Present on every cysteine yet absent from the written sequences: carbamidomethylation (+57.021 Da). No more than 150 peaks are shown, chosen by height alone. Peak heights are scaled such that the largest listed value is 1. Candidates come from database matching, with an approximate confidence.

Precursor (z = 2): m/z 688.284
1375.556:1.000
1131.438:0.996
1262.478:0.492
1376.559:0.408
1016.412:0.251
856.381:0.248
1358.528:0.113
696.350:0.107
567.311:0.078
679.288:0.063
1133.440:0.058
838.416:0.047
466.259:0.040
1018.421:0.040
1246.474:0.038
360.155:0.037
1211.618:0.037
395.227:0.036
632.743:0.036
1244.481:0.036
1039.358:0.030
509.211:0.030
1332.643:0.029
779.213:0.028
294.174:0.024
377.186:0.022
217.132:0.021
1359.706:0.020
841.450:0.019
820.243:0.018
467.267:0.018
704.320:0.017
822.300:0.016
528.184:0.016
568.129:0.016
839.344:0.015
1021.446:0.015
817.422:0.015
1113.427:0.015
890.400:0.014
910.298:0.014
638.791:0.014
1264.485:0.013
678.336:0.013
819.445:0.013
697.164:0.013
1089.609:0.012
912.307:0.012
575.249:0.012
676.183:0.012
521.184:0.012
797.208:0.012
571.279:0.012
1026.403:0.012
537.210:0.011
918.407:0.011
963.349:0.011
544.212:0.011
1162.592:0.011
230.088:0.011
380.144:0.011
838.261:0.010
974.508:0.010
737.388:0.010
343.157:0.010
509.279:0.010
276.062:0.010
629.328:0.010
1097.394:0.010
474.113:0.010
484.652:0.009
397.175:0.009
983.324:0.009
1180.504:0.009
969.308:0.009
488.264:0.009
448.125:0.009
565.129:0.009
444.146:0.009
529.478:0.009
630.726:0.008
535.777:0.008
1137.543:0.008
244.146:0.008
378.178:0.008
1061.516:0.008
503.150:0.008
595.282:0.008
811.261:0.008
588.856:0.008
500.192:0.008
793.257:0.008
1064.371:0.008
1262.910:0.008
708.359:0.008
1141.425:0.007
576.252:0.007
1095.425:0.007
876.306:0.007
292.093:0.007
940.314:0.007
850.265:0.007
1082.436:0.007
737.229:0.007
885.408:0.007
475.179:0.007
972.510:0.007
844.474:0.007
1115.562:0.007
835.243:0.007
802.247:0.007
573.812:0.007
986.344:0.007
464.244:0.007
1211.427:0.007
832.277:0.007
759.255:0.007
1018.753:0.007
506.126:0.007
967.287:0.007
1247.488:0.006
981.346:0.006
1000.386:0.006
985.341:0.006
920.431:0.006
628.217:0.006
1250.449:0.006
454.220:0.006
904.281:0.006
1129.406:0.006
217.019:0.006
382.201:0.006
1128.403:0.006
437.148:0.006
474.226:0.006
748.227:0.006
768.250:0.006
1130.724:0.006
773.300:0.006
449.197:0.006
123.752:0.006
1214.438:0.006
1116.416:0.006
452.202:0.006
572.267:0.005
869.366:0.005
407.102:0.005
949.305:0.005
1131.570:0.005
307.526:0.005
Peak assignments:
m/z 395.227: y_3 +TFK
m/z 466.259: y_4 +A
m/z 567.311: y_5 +T
m/z 696.350: y_6 +E
m/z 856.381: y_7 +C
m/z 1016.412: y_8 +C
m/z 1131.438: y_9 +D
m/z 1262.478: y_10 +M
m/z 360.155: b_3 +IMD
m/z 910.298: b_7
m/z 981.346: b_8 +A
m/z 678.336: y_6-H2O
m/z 500.192: y_8-NH3²⁺
m/z 1113.427: y_9-H2O
m/z 1064.371: b_9-H2O
m/z 217.132: a_2
m/z 1375.556: parent
m/z 276.062: internal DC
m/z 407.102: internal MDC
m/z 467.267: y_4 isotope
m/z 1376.559: parent isotope
Candidate: IMDCCETATFK (very high, 99%)
Modified residues: only the fixed ones
Formula: C56H90N14O20S3
Calculated monoisotopic mass: 1374.5618 Da
Explained intensity: 70%
Cleavages seen: 8 of 10
Precursor neutral mass: 1374.553 Da

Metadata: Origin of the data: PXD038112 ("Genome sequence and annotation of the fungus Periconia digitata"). The sample derives from Periconia digitata. The sample: strain: Y3 (CNCM I-4278); material: mycelium. For digestion, trypsin was used. The peptides were measured on timsTOF Pro.